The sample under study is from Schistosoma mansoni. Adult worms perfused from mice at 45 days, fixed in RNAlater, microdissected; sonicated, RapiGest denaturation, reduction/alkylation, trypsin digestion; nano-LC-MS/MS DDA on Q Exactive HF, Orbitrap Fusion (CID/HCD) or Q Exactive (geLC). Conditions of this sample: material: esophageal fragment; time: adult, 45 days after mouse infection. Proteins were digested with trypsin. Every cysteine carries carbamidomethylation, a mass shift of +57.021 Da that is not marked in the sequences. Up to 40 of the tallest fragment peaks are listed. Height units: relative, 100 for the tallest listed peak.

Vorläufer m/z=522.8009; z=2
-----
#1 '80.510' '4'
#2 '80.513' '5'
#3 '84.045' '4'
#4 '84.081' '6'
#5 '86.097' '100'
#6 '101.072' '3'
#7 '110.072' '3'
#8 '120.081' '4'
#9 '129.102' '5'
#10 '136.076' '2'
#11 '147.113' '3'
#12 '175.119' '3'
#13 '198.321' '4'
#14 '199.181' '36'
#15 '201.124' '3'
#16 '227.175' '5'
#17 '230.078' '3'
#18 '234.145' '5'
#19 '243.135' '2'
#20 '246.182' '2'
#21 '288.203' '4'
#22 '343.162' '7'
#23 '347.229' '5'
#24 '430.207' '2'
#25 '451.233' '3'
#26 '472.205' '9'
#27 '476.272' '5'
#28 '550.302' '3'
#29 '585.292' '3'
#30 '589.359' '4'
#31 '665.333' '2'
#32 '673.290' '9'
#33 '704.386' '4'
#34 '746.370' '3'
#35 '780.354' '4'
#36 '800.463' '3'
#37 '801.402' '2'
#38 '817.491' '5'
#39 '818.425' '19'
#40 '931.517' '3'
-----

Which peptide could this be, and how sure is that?
LLNDIEISK, probability 99%

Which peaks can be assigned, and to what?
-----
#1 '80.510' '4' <n/a>
#2 '80.513' '5' <n/a>
#3 '84.045' '4' <Imm-E-H2O>
#4 '84.081' '6' <Imm-K-NH3>
#5 '86.097' '100' <Imm-L/I>
#6 '101.072' '3' <n/a>
#7 '110.072' '3' <n/a>
#8 '120.081' '4' <n/a>
#9 '129.102' '5' <y1-H2O>
#10 '136.076' '2' <n/a>
#11 '147.113' '3' <y1>
#12 '175.119' '3' <n/a>
#13 '198.321' '4' <n/a>
#14 '199.181' '36' <a2>
#15 '201.124' '3' <internal IS>
#16 '227.175' '5' <b2>
#17 '230.078' '3' <internal ND>
#18 '234.145' '5' <y2>
#19 '243.135' '2' <internal IE>
#20 '246.182' '2' <n/a>
#21 '288.203' '4' <n/a>
#22 '343.162' '7' <internal LND>
#23 '347.229' '5' <y3>
#24 '430.207' '2' <n/a>
#25 '451.233' '3' <n/a>
#26 '472.205' '9' <internal NDIE>
#27 '476.272' '5' <y4>
#28 '550.302' '3' <n/a>
#29 '585.292' '3' <n/a>
#30 '589.359' '4' <y5>
#31 '665.333' '2' <n/a>
#32 '673.290' '9' <n/a>
#33 '704.386' '4' <y6>
#34 '746.370' '3' <n/a>
#35 '780.354' '4' <n/a>
#36 '800.463' '3' <n/a>
#37 '801.402' '2' <y7-NH3>
#38 '817.491' '5' <n/a>
#39 '818.425' '19' <y7>
#40 '931.517' '3' <y8>
-----

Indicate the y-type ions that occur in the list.
y1, y2, y3, y4, y5, y6, y7 and y8.

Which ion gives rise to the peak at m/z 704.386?
The signal at m/z 704.386 is annotated y6: the last 6 residues (DIEISK), charge 1+.

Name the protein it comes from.
Putative flotillin-1 (A0A3Q0KCQ0), residues 206 to 214.

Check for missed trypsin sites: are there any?
Missed sites: 0.